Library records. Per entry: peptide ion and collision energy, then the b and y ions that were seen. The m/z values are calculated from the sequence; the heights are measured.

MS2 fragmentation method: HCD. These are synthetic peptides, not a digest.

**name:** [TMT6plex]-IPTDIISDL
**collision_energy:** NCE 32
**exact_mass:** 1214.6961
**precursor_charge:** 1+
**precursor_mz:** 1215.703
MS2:
334.161; 1 (y3),
343.254; 100 (b1),
440.307; 3 (b2),
447.245; 1 (y4),
541.355; 6 (b3),
656.382; 84 (b4),
769.466; 33 (b5),
873.456; 18 (y8),
882.550; 23 (b6),
969.582; 6 (b7),
1084.609; 17 (b8)
//

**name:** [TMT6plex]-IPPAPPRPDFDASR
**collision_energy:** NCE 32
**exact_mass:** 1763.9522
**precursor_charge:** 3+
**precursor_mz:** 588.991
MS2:
175.119; 12 (y1),
333.188; 28 (y3),
343.254; 51 (b1),
440.307; 2 (b2),
479.805; 6 (b7^2),
579.289; 6 (y10^2),
585.845; 12 (b9^2),
595.283; 13 (y5),
608.397; 14 (b4),
614.807; 2 (y11^2),
663.333; 8 (y12^2),
711.860; 100 (y13^2),
716.893; 22 (b11^2),
752.411; 4 (b12^2),
795.927; 5 (b13^2),
807.363; 11 (y7)
//

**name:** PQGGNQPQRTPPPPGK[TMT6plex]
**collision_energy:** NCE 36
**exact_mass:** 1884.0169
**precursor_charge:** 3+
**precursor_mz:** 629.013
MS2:
226.119; 26 (b2),
283.140; 6 (b3),
314.205; 11 (y4^2),
362.731; 22 (y5^2),
376.276; 11 (y1),
411.258; 17 (y6^2),
433.297; 10 (y2),
530.350; 57 (y3),
532.765; 8 (b10^2),
582.263; 11 (b6),
627.403; 84 (y4),
652.388; 22 (y10^2),
724.456; 39 (y5),
773.439; 9 (y12^2),
801.949; 13 (y13^2),
821.508; 25 (y6),
830.460; 100 (y14^2),
894.489; 30 (y15^2),
1064.523; 10 (b10)
//

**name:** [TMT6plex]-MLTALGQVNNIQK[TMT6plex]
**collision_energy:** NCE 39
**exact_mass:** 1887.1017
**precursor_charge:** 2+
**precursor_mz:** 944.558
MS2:
361.211; 100 (b1),
376.276; 63 (y1),
474.295; 56 (b2),
504.334; 55 (y2),
575.342; 54 (b3),
617.418; 16 (y3),
646.380; 60 (b4),
731.461; 18 (y4),
759.464; 31 (b5),
816.485; 16 (b6),
845.504; 20 (y5),
944.544; 84 (b7),
1043.612; 9 (b8),
1072.631; 4 (y7),
1129.653; 20 (y8),
1157.655; 6 (b9),
1242.737; 9 (y9),
1271.698; 8 (b10),
1313.774; 6 (y10),
1384.782; 3 (b11),
1414.822; 5 (y11),
1512.841; 1 (b12),
1527.906; 3 (y12)
//

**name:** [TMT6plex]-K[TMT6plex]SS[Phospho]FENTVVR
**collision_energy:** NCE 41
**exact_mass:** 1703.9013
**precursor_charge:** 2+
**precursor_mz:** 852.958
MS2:
175.119; 100 (y1),
274.187; 18 (y2),
373.256; 14 (y3),
474.303; 11 (y4),
587.428; 34 (b1),
588.346; 37 (y5),
674.460; 7 (b2),
717.389; 5 (y6),
864.457; 11 (y7)
//

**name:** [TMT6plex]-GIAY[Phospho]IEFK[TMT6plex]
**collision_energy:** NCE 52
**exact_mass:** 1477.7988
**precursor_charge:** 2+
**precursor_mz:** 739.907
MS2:
287.192; 100 (b1),
376.276; 19 (y1),
400.276; 61 (b2),
471.313; 58 (b3),
523.344; 11 (y2),
652.387; 4 (y3),
714.343; 14 (b4),
765.471; 2 (y4),
827.427; 1 (b5)
//

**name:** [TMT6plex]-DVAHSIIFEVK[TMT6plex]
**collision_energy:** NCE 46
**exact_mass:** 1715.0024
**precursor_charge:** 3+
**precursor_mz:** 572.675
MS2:
326.684; 41 (b4^2),
345.197; 16 (b1),
370.200; 34 (b5^2),
376.276; 27 (y1),
426.742; 1 (b6^2),
444.266; 29 (b2),
475.344; 20 (y2),
515.303; 100 (b3),
604.387; 13 (y3),
652.362; 7 (b4),
739.394; 5 (b5),
751.455; 14 (y4),
864.539; 4 (y5)
//

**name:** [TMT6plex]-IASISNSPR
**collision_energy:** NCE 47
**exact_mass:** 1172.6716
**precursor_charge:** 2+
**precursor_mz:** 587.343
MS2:
175.119; 100 (y1),
272.172; 45 (y2),
343.254; 48 (b1),
359.204; 18 (y3),
414.291; 40 (b2),
473.247; 9 (y4),
501.323; 82 (b3),
560.279; 7 (y5),
614.407; 25 (b4),
701.440; 24 (b5),
760.395; 6 (y7),
815.482; 12 (b6),
831.432; 20 (y8)
//

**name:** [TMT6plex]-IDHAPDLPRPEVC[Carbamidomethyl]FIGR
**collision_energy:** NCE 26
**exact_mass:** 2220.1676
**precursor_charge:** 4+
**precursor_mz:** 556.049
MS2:
175.119; 1 (y1),
298.174; 89 (b3^2),
333.692; 57 (b4^2),
382.219; 1 (b5^2),
439.732; 7 (b6^2),
458.281; 10 (b2),
492.293; 2 (y4),
496.274; 2 (b7^2),
519.273; 73 (y13^3),
542.952; 8 (y14^3),
588.638; 2 (y15^3),
595.340; 23 (b3),
615.824; 19 (y10^2),
652.324; 1 (y5),
666.377; 25 (b4),
672.366; 21 (y11^2),
729.880; 12 (y12^2),
778.406; 100 (y13^2),
813.925; 5 (y14^2)
//

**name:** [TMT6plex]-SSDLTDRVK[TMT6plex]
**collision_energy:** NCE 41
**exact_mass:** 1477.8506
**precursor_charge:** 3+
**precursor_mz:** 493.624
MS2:
316.226; 29 (y3^2),
317.202; 7 (b1),
373.740; 3 (y4^2),
376.276; 43 (y1),
404.234; 7 (b2),
475.344; 31 (y2),
480.806; 34 (y6^2),
502.764; 10 (b7^2),
519.261; 100 (b3),
538.319; 4 (y7^2),
552.298; 3 (b8^2),
581.835; 4 (y8^2),
632.345; 26 (b4),
733.393; 9 (b5),
848.420; 22 (b6)
//

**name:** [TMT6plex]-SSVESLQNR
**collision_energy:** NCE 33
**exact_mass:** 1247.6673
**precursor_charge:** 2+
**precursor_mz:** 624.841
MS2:
175.119; 98 (y1),
289.162; 10 (y2),
317.202; 41 (b1),
404.234; 29 (b2),
503.303; 41 (b3),
617.337; 69 (y5),
632.345; 90 (b4),
719.377; 100 (b5),
746.379; 32 (y6),
832.461; 60 (b6),
845.448; 27 (y7),
932.480; 47 (y8),
960.520; 50 (b7),
1074.563; 49 (b8)
//

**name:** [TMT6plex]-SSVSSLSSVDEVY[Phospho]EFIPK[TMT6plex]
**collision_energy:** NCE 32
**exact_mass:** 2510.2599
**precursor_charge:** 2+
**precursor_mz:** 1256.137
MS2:
317.202; 3 (b1),
376.276; 11 (y1),
404.234; 3 (b2),
473.328; 100 (y2),
503.303; 8 (b3),
586.413; 8 (y3),
590.335; 6 (b4),
677.367; 7 (b5),
733.481; 4 (y4),
790.451; 9 (b6),
862.524; 2 (y5),
877.483; 6 (b7),
964.515; 5 (b8),
1063.583; 5 (b9),
1105.553; 3 (y6),
1178.610; 7 (b10),
1307.653; 5 (b11),
1406.721; 4 (b12),
1448.691; 3 (y9),
1778.793; 2 (b14),
1925.862; 3 (b15)
//

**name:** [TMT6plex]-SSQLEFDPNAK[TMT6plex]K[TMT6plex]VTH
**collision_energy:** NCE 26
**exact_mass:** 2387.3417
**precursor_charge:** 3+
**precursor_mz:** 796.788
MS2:
156.077; 3 (y1),
317.202; 1 (b1),
532.293; 1 (b3),
571.377; 2 (y6^2),
676.924; 100 (y8^2),
774.419; 3 (b5),
807.972; 2 (y10^2),
838.456; 1 (b11^2),
872.493; 1 (y11^2),
1036.515; 33 (b7)
//

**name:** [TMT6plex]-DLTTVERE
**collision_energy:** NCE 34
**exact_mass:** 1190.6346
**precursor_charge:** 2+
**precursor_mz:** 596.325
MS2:
148.060; 20 (y1),
304.162; 78 (y2),
345.197; 100 (b1),
433.204; 12 (y3),
458.281; 33 (b2),
522.798; 83 (b7^2),
559.329; 41 (b3),
633.320; 13 (y5),
660.377; 98 (b4),
734.368; 32 (y6),
759.445; 62 (b5),
847.452; 83 (y7),
888.488; 57 (b6)
//